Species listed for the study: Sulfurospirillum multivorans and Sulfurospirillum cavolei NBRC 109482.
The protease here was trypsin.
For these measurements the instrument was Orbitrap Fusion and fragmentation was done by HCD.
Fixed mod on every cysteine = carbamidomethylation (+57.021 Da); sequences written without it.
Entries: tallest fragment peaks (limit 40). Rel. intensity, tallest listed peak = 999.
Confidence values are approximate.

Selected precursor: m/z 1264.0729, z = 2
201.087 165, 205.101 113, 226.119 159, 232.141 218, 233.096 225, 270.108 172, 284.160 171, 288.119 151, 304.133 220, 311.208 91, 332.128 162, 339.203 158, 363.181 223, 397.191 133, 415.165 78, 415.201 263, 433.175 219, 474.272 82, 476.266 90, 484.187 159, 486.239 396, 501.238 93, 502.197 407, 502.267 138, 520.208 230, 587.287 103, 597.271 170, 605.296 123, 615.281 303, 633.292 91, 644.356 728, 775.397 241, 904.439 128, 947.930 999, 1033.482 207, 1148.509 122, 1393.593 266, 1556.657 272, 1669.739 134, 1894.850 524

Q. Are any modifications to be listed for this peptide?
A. No, none to report.

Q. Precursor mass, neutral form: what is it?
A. M = (m/z − 1.00728) × 2 = 2526.131 Da.

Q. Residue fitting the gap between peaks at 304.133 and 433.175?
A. Difference 129.042, in line with glutamate (E) (residue mass 129.043).

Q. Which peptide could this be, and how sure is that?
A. TMAESIPGALYMNDEEMPALMGR
Certainty: very strong

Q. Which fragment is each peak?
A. y2 +GR = 232.141 | y3 +M = 363.181 | y4 +L = 476.266 | y6 +PA = 644.356 | y7 +M = 775.397 | y8 +E = 904.439 | y9 +E = 1033.482 | y10 +D = 1148.509 | y12 +MN = 1393.593 | y13 +Y = 1556.657 | y14 +L = 1669.739 | y17 +PGA = 1894.850 | y17²⁺ = 947.930 | b2 +TM = 233.096 | b3 +A = 304.133 | b4 +E = 433.175 | b5 +S = 520.208 | b6 +I = 633.292 | b4-H2O = 415.165 | b5-H2O = 502.197 | b6-H2O = 615.281 | a2 = 205.101 | a6 = 605.296 | int AE = 201.087 | int PGA = 226.119 | int AES-H2O = 270.108 | int AES = 288.119 | int MAE = 332.128 | int IPGA = 339.203 | int PGALY = 502.267

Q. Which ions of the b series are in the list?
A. b2, b3, b4, b5 and b6.